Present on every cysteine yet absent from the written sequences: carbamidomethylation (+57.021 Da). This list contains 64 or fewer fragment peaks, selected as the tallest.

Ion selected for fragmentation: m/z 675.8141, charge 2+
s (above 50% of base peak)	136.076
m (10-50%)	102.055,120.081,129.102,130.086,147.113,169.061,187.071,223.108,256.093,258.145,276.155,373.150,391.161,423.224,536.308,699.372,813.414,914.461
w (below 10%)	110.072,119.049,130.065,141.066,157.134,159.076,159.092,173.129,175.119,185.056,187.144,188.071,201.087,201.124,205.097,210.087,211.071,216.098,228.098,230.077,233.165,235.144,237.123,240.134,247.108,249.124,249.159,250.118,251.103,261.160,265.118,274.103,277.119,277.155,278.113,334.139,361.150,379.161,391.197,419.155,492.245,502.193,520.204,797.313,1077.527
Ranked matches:
1) EGSYTNYLFEK (very high, 99%)
Chemical formula: C62H87N13O21
Calculated monoisotopic mass: 1349.6139 Da
Mass error: -0.2 ppm
Bond coverage: 9 of 10
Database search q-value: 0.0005
Source protein: Histidine biosynthesis bifunctional protein HisIE (hisI, A3DJF8)
Taxon: Acetivibrio thermocellus
Fragment assignments:
147.113	y1+
276.155	y2+
423.224	y3+
536.308	y4+
699.372	y5+
813.414	y6+
914.461	y7+
1077.527	y8+
187.071	b2+
274.103	b3+
129.102	y1-H2O+
130.086	y1-NH3+
258.145	y2-H2O+
169.061	b2-H2O+
256.093	b3-H2O+
419.155	b4-H2O+
520.204	b5-H2O+
797.313	b7-H2O+
102.055	a1+
159.076	a2+
216.098	TN internal
223.108	SY-CO internal
233.165	LF-CO internal
237.123	YT-CO internal
247.108	YT-H2O internal
249.124	FE-CO internal
249.159	YL-CO internal
250.118	NY-CO internal
251.103	SY internal
261.160	LF internal
265.118	YT internal
277.119	FE internal
277.155	YL internal
278.113	NY internal
361.150	YTN-H2O internal
379.161	YTN internal
391.197	NYL internal
492.245	TNYL internal
120.081	F immonium
136.076	Y immonium

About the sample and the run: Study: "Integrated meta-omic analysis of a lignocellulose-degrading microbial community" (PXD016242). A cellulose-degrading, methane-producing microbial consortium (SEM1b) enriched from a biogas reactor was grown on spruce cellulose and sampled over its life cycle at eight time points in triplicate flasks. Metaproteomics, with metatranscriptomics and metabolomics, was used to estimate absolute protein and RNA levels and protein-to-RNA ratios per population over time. Experimental condition: organism: SEM1b microbial consortium (Ruminiclostridium thermocellum, Coprothermobacter proteolyticus, Methanothermobacter thermautotrophicus and others); material: cells from culture; medium: spruce cellulose medium; time: 13 h. Protease: trypsin. Recorded with HCD fragmentation (instrument: Q Exactive).